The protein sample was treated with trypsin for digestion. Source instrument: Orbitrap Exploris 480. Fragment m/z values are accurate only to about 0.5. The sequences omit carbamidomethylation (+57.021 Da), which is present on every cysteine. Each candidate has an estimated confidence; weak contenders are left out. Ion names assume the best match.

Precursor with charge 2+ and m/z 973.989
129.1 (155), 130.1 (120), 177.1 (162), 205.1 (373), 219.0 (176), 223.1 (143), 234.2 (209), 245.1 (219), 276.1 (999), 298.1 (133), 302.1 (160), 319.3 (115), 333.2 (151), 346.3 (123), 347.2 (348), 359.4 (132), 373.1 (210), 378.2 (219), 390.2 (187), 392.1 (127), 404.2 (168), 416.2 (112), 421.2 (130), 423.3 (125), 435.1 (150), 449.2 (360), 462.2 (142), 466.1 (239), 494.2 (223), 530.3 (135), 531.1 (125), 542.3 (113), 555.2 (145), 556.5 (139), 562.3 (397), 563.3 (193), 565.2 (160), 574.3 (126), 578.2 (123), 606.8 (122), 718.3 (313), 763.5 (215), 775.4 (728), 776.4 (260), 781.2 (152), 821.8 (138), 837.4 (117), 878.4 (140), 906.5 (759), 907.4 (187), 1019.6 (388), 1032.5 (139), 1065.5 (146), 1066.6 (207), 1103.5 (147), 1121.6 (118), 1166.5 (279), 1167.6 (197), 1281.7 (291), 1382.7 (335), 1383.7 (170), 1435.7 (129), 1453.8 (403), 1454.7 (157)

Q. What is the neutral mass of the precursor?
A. 1945.963 Da; that is (m/z − 1.00728) times 2.

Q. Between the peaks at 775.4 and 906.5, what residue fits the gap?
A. Difference 131.1, in line with methionine (M) (residue mass 131.0).

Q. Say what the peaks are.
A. 234.2: y2+, 333.2: y3+, 404.2: y4+, 562.3: y6+, 718.3: y8+, 775.4: y9+, 906.5: y10+, 1019.6: y11+, 1166.5: y12+, 1281.7: y13+, 1382.7: y14+, 1453.8: y15+, 205.1: b2+, 276.1: b3+, 347.2: b4+, 494.2: b5+, 565.2: b6+, 781.2: b8+, 129.1: y1-H2O+, 1435.7: y15-H2O+, 177.1: a2+, 563.3: y6+ iso1, 776.4: y9+ iso1, 907.4: y10+ iso1, 1167.6: y12+ iso1, 1383.7: y14+ iso1

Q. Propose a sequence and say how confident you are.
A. GFAAFATDFLMGGVSAAVSK
Match probability: 0.99

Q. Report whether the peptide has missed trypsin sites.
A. None were missed.

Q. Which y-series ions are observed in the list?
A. y2, y3, y4, y6, y8, y9, y10, y11, y12, y13, y14 and y15.

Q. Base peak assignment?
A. The peak at m/z 276.1 is assigned to b3+, which represents the first 3 residues (GFA), charge 1+.